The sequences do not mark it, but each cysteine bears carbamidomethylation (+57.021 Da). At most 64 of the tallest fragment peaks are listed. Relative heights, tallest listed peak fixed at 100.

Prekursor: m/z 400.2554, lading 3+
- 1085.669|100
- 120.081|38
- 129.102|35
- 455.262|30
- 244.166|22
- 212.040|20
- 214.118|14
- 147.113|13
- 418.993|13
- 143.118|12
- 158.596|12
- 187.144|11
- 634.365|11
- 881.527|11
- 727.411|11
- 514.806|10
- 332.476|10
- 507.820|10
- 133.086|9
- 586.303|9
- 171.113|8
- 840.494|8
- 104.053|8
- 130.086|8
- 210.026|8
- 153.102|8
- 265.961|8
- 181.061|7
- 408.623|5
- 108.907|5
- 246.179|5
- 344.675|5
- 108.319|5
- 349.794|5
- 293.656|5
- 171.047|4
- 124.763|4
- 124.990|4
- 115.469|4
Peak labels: 147.113 -> y1 +K, 246.179 -> y2 +V, 507.820 -> y9^2, 1085.669 -> y10 +A, 727.411 -> b7, 840.494 -> b8 +I, 129.102 -> y1-H2O, 130.086 -> y1-NH3
Peptide matches: {"IAGRIDTILVK": "99%"}
PTMs: none | Formula: C54H99N15O15 | Monoisotopic mass: 1197.7445 Da | Precursor mass error: -0.1 ppm | Explained intensity: 37% | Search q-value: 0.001 | From protein: Uncharacterized protein YhiI (yhiI, P37626) | Location: 54-64 | Protein's organism: Escherichia coli | Neutral mass: 1197.744 Da | Stretches of unproven order: G3-T7

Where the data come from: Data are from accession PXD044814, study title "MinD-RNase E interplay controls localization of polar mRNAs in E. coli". Sample species: Escherichia coli. The sample: strain: chi1488 (minicell-producing); material: minicells (cell poles); extract: anti-GFP pull-down of MS2-GFP-bound RNA, on-bead tryptic digest. Enzyme: trypsin. Source instrument: Q Exactive Plus. Peaks come from MaxQuant's processed lists, in which most multiply charged fragments are given as 1+.